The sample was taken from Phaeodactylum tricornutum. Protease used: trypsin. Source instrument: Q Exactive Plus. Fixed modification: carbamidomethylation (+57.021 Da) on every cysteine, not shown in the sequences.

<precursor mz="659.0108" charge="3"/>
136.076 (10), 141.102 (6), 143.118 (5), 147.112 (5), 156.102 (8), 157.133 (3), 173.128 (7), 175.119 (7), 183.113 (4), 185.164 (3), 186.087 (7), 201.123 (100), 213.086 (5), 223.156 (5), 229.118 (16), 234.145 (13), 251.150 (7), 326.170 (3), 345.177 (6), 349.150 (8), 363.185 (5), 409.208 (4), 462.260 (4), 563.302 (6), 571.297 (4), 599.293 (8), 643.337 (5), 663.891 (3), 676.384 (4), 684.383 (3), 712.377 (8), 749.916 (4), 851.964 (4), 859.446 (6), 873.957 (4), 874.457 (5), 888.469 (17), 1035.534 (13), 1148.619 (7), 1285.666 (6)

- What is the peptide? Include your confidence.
  DIANYLHIFPDITVESK
Confidence: very high
Could also be: none close

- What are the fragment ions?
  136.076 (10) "immonium Y", 141.102 (6) "?", 143.118 (5) "?", 147.112 (5) "y1+", 156.102 (8) "?", 157.133 (3) "?", 173.128 (7) "?", 175.119 (7) "?", 183.113 (4) "?", 185.164 (3) "?", 186.087 (7) "int(AN)", 201.123 (100) "a2+", 213.086 (5) "int(PD)", 223.156 (5) "int(LH-CO)", 229.118 (16) "b2+", 234.145 (13) "y2+", 251.150 (7) "int(LH)", 326.170 (3) "int(PDI)", 345.177 (6) "y3-H2O+", 349.150 (8) "int(ANY)", 363.185 (5) "y3+", 409.208 (4) "?", 462.260 (4) "y4+", 563.302 (6) "y5+", 571.297 (4) "?", 599.293 (8) "?", 643.337 (5) "y11++", 663.891 (3) "?", 676.384 (4) "y6+", 684.383 (3) "?", 712.377 (8) "?", 749.916 (4) "?", 851.964 (4) "?", 859.446 (6) "?", 873.957 (4) "y15++", 874.457 (5) "y15++ isotope", 888.469 (17) "y8+", 1035.534 (13) "y9+", 1148.619 (7) "y10+", 1285.666 (6) "y11+"

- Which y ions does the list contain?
  y1, y2, y3, y4, y5, y6, y8, y9, y10, y11 and y15.

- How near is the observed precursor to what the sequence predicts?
  Compared with the calculated m/z (659.0106), the error amounts to +0.4 ppm.